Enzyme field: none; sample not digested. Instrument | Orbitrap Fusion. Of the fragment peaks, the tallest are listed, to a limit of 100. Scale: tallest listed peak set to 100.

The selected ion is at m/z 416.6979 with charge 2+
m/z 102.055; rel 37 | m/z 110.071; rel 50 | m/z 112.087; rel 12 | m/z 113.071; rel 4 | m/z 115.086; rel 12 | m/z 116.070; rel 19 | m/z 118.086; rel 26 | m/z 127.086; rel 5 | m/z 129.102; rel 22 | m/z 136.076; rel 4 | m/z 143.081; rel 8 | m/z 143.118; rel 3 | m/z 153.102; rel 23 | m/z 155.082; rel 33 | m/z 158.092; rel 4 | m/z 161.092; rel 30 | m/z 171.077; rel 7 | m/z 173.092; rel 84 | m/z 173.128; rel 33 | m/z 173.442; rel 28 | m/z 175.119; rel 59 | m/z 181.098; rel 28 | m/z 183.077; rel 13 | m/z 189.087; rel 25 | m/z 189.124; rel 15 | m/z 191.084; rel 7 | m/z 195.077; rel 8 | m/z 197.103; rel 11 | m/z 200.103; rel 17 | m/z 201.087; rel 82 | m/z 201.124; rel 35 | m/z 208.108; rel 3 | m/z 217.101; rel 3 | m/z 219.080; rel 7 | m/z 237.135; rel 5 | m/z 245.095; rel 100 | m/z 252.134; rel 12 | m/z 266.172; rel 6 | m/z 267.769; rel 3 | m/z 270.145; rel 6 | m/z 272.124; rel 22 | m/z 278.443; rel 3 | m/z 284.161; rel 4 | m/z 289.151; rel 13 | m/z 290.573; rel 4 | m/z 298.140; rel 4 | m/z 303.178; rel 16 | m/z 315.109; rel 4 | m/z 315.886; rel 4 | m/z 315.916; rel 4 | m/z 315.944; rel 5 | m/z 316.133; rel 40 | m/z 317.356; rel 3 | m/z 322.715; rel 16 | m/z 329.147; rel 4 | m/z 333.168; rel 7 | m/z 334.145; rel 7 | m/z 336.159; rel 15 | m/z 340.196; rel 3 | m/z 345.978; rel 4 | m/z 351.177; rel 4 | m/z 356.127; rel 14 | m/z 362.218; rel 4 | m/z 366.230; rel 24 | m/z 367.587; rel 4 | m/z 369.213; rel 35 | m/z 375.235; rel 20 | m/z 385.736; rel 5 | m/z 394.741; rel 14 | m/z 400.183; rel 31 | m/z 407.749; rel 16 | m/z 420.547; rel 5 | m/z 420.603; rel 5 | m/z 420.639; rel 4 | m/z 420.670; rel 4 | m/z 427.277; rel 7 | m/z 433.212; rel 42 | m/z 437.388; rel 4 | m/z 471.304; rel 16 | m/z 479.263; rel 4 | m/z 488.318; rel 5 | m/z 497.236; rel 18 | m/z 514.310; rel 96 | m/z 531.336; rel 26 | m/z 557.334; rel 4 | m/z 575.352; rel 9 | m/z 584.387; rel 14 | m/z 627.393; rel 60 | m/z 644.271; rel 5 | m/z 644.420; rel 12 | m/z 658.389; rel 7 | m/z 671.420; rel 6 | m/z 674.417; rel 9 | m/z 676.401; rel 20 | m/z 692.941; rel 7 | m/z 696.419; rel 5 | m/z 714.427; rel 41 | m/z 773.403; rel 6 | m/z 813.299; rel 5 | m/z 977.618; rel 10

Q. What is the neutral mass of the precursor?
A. 831.381 Da = 2 × (m/z − 1.00728).

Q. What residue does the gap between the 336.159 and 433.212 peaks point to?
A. gap=97.053; residue=proline (P); residue mass=97.053

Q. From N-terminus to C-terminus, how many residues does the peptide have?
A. Peptide length = 8 residues.

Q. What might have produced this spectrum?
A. AEAQPM(+15.99)AV (0.99)

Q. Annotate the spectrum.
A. 102.06 Imm-E; 118.09 y1; 173.09 a2; 183.08 b2-H2O; 189.12 y2; 201.09 b2; 272.12 b3; 316.13 int(PM(+15.99)A); 329.15 int(EAQ); 336.16 y3; 369.21 y4-CH4SO; 400.18 b4; 433.21 y4; 497.24 b5; 644.27 b6

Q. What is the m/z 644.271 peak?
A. The peak at m/z 644.271 comes from b6, that is, the first 6 residues (AEAQPM), charge 1+.

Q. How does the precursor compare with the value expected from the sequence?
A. Referenced to the computed m/z of 416.6971, the error is +1.9 ppm.